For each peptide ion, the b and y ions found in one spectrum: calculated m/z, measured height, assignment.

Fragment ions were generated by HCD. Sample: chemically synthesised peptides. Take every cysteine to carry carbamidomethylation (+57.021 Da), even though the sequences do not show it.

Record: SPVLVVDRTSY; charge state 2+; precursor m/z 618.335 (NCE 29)
182.0812;5.0 = y1+
185.0921;34.0 = b2+
269.1132;5.0 = y2+
284.1605;73.0 = b3+
397.2445;46.0 = b4+
433.7584;2.0 = b8++
484.2822;3.0 = b9++
496.3130;18.0 = b5+
526.2620;8.0 = y4+
527.7982;2.0 = b10++
574.8192;9.0 = y10++
595.3813;3.0 = b6+
641.2889;22.0 = y5+
740.3574;73.0 = y6+
839.4258;100.0 = y7+
866.5094;3.0 = b8+
952.5098;82.0 = y8+
967.5571;3.0 = b9+
1051.5782;28.0 = y9+
1054.5891;3.0 = b10+

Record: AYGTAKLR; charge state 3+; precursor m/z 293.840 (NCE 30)
175.1190;51.0 = y1+
244.1712;17.0 = y4++
288.2030;50.0 = y2+
294.6950;29.0 = y5++
323.2057;25.0 = y6++
416.2980;62.0 = y3+
487.3351;100.0 = y4+
588.3828;28.0 = y5+
645.4042;69.0 = y6+

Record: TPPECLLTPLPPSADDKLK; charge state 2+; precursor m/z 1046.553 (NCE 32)
199.1077;10.0 = b2+
260.1969;5.0 = y2+
296.1605;5.0 = b3+
425.2031;6.0 = b4+
503.3188;10.0 = y4+
698.3178;8.0 = b6+
776.4149;6.0 = y7+
811.4019;20.0 = b7+
873.4677;13.0 = y8+
912.4495;10.0 = b8+
970.5204;100.0 = y9+
996.0295;24.0 = y18++
1083.6045;6.0 = y10+
1122.5863;7.0 = b10+
1180.6572;60.0 = y11+
1281.7048;27.0 = y12+
1507.8730;6.0 = y14+
1893.9990;6.0 = y17+

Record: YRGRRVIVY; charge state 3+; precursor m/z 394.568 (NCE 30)
182.0812;100.0 = y1+
267.1508;6.2 = b4++
281.1496;12.5 = y2+
345.2013;18.7 = b5++
394.2336;37.5 = y3+
431.7665;12.5 = y7++
451.2776;37.5 = b7++
493.3021;12.5 = y4+
500.8118;25.0 = b8++
509.8171;50.0 = y8++

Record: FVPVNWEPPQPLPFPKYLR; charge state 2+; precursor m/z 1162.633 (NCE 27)
175.1190;6.0 = y1+
247.1441;4.0 = b2+
344.1969;4.0 = b3+
443.2653;2.0 = b4+
451.2664;2.0 = y3+
557.3082;3.0 = b5+
565.8397;1.0 = y9++
676.4141;8.0 = y5+
678.3953;1.0 = y11++
726.9218;64.0 = y12++
743.3875;7.0 = b6+
791.4431;2.0 = y13++
872.4301;10.0 = b7+
884.4827;3.0 = y14++
920.5353;13.0 = y7+
941.5042;7.0 = y15++
969.4828;1.0 = b8+
1039.5647;81.0 = y17++
1089.0990;3.0 = y18++
1130.6721;14.0 = y9+
1194.5942;3.0 = b10+
1355.7834;10.0 = y11+
1404.7311;2.0 = b12+
1452.8362;100.0 = y12+
1581.8788;12.0 = y13+
1767.9581;6.0 = y14+
1882.0010;3.0 = y15+

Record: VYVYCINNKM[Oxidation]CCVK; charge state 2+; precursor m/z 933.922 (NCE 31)
147.1128;8.0 = y1+
246.1812;6.0 = y2+
263.1390;100.0 = b2+
362.2074;42.0 = b3+
406.2119;6.0 = y3+
525.2708;5.0 = b4+
566.2425;12.0 = y4+
591.7750;3.0 = y9++
671.7903;17.0 = y10++
685.3014;6.0 = b5+
713.2779;13.0 = y5+
731.3198;1.0 = b11++
753.3220;37.0 = y11++
798.3855;4.0 = b6+
802.8563;29.0 = y12++
841.3729;10.0 = y6+
884.3879;11.0 = y13++
955.4158;9.0 = y7+
1069.4587;30.0 = y8+
1154.5663;2.0 = b9+
1182.5428;18.0 = y9+
1301.6017;2.0 = b10+
1342.5735;21.0 = y10+
1505.6367;22.0 = y11+
1604.7052;5.0 = y12+

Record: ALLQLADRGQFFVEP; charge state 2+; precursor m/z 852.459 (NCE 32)
116.0706;100.0 = y1+
185.1284;54.5 = b2+
245.1132;13.6 = y2+
298.2125;34.1 = b3+
344.1816;4.5 = y3+
426.2711;25.0 = b4+
441.2638;2.3 = b8++
533.8038;65.9 = b10++
539.3552;15.9 = b5+
607.3380;54.5 = b11++
610.3923;4.5 = b6+
680.8723;6.8 = b12++
725.4192;4.5 = b7+
881.5203;15.9 = b8+
938.5418;15.9 = b9+
1066.6003;90.9 = b10+
1094.5265;11.4 = y9+
1165.5636;25.0 = y10+
1213.6688;100.0 = b11+
1278.6477;13.6 = y11+
1360.7372;63.6 = b12+
1406.7063;6.8 = y12+
1459.8057;56.8 = b13+
1588.8481;29.5 = b14+

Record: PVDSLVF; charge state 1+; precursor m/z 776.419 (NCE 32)
166.0863;2.0 = y1+
197.1284;27.0 = b2+
265.1547;5.0 = y2+
312.1554;100.0 = b3+
399.1874;82.0 = b4+
512.2715;53.0 = b5+
611.3399;16.0 = b6+

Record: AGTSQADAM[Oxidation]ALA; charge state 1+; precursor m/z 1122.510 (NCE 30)
445.2041;57.5 = b5+
516.2413;66.3 = b6+
631.2682;90.0 = b7+
702.3053;100.0 = b8+
849.3407;97.5 = b9+
920.3778;96.2 = b10+

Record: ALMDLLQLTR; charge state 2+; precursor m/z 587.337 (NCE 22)
175.1190;20.0 = y1+
185.1284;68.0 = b2+
276.1666;28.0 = y2+
316.1689;14.0 = b3+
372.2423;1.0 = y6++
389.2507;30.0 = y3+
431.1959;28.0 = b4+
495.2761;87.0 = y8++
517.3093;75.0 = y4+
544.2800;37.0 = b5+
551.8181;10.0 = y9++
630.3933;89.0 = y5+
657.3640;25.0 = b6+
743.4774;31.0 = y6+
785.4226;12.0 = b7+
858.5043;81.0 = y7+
898.5067;11.0 = b8+
989.5448;100.0 = y8+
999.5543;8.0 = b9+